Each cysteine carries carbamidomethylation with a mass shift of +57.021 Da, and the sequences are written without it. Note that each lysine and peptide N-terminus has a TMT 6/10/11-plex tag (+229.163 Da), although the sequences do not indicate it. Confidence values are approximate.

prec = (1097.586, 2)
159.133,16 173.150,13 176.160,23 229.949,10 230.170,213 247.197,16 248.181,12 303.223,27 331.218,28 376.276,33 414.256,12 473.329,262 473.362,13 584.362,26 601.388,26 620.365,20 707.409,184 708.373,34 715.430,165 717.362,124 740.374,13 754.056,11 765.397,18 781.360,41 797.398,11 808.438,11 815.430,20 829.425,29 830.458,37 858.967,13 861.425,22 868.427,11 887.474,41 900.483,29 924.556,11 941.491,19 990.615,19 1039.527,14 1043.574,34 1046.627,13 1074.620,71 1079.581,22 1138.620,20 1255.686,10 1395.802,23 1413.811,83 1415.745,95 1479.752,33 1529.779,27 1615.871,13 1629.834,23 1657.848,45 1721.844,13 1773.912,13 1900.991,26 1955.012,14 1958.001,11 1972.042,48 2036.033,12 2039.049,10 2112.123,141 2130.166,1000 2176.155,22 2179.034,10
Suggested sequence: TM[Oxidation]TSDKPEDNQPK
Confidence: very strong, 99%
Other contenders: none in contention
Formula: C84[13C]12H159N20[15N]3O32S | Theoretical neutral mass: 2193.1556 Da | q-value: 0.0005 | Stretches of unproven order: S4-D5, P7-E8
Matched peaks:
  376.276 y1
  473.329 y2
  601.388 y3
  715.430 y4
  830.458 y5
  1413.811 y8
  707.409 y8^2+
  1615.871 y10
  808.438 y10^2+
  858.967 y11^2+
  331.218 b1
  781.360 b5
  1138.620 b6
  1479.752 b9
  740.374 b9^2+
  797.398 b10^2+
  1721.844 b11
  861.425 b11^2+
  584.362 y3-NH3
  941.491 y6-H2O
  1039.527 y7-NH3
  1395.802 y8-H2O
  414.256 b2-CH4SO
  717.362 b5-CH4SO
  1074.620 b6-CH4SO
  1415.745 b9-CH4SO
  1529.779 b10-CH4SO
  1657.848 b11-CH4SO
  303.223 a1
  230.170 whole tag

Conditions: Organism(s): Staphylococcus aureus. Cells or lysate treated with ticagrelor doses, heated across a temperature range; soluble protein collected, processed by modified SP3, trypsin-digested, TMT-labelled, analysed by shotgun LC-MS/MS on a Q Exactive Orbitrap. Sample details: tmt mix: ticagrelor doses and temperatures (2D thermal proteome profiling). Enzyme used for proteolysis: trypsin. Note that the instrument was Q Exactive.